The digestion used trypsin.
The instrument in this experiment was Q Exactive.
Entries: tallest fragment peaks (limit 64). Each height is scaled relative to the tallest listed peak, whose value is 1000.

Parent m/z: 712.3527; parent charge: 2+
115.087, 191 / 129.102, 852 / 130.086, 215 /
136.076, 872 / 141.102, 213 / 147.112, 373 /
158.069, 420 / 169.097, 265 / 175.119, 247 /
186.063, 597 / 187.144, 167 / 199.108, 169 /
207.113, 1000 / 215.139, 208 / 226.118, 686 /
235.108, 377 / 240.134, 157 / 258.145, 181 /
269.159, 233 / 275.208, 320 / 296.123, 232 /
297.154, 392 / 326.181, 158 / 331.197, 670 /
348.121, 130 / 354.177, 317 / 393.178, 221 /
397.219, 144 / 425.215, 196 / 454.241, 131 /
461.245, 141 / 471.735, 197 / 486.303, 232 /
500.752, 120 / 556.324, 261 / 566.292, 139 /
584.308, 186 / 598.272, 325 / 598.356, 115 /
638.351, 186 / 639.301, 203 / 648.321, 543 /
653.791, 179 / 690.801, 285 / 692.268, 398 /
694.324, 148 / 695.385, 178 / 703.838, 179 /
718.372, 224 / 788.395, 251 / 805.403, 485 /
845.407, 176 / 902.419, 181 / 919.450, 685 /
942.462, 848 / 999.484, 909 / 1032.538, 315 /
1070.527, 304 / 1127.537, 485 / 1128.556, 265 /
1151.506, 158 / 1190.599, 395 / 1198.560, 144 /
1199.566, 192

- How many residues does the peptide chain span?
  A total of 17 residues.

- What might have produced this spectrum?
  1. GAPAGAGPGPETGTGAR - firm, 99%

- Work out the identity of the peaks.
  175.119,y(1)
226.118,b(3)
240.134,internal APA
269.159,a(4)
297.154,b(4)
326.181,a(5)
354.177,b(5)
397.219,a(6)
425.215,b(6)
461.245,y(5)
471.735,y(10)(2+)
648.321,y(15)(2+)
703.838,p-NH3(2+)
788.395,y(8)
845.407,y(9)
942.462,y(10)
999.484,y(11)
1070.527,y(12)
1127.537,y(13)
Likely interfering peptide: AYGTLNSAQEDKK/2 at m/z 712.85, with y(1) 147.112, b(2) 235.108, y(2) 275.208, b(4) 393.178, y(6) 718.372, y(7) 805.403, y(8) 919.450, y(11) 1190.599